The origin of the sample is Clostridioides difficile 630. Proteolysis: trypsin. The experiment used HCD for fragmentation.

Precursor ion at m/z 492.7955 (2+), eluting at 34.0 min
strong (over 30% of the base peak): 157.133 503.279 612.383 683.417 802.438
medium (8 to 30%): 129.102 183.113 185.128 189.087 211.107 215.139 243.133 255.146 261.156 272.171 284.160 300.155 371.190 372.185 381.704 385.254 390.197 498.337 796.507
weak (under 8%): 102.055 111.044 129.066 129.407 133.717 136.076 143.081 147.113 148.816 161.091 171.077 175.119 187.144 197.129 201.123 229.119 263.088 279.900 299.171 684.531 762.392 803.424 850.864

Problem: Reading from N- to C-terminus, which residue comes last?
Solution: Arginine, symbol R.

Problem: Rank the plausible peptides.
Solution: {"STIANIIPR": "very strong"}

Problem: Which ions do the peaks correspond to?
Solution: y6 = 683.417; y5 = 612.383; int. IA-28 = 157.133; y3 = 385.254; b2 = 189.087; y7 = 796.507; b3-18 = 284.160; int. IA = 185.128; y2 = 272.171; y4 = 498.337; y2-17 = 255.146; int. TI = 215.139; a2 = 161.091; int. TI-18 = 197.129; int. TI-28 = 187.144; b2-18 = 171.077; int. IAN = 299.171; y1 = 175.119